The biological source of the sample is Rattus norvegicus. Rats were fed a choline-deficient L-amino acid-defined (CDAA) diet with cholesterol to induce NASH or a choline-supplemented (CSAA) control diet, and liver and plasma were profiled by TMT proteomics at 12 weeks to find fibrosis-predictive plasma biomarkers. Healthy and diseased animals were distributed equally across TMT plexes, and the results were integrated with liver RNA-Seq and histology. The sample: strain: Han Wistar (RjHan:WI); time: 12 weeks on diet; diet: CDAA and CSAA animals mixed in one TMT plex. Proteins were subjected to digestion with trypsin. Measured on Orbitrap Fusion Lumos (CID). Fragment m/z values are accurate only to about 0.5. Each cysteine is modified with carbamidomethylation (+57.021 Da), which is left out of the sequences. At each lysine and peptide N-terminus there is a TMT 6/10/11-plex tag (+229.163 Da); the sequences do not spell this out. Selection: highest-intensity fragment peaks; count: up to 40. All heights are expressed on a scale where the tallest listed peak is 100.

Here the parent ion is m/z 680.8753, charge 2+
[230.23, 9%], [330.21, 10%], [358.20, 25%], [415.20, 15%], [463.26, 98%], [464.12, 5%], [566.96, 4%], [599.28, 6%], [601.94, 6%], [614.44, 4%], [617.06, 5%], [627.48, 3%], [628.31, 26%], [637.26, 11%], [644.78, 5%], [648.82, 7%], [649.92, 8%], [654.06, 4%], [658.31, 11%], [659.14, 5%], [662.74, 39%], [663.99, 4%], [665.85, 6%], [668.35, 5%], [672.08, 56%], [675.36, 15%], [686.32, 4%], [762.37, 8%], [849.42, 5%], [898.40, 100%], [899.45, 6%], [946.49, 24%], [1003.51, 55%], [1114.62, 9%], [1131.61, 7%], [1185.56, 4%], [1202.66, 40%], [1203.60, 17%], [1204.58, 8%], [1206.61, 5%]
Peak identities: y2 +KS at 463.26, y4 +PD at 675.36, y5 +S at 762.37, y6 +S at 849.42, y7 +P at 946.49, y8 +G at 1003.51, b1 +Q at 358.20, b2 +G at 415.20, b4 +PS at 599.28, b5 +S at 686.32, b7 +PD at 898.40, b8++ +K at 628.31, b5-H2O at 668.35, a1 at 330.21, y4-NH3 or a5 at 658.31, parent-H2O++ at 672.08, y2 iso1 at 464.12, b7 iso1 at 899.45
Proposed sequence: QGPSSPDKS [99%]
Error: -2.9 ppm; Matched intensity: 69%; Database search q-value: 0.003; Organism: Rattus norvegicus; Measured neutral mass: 1359.736 Da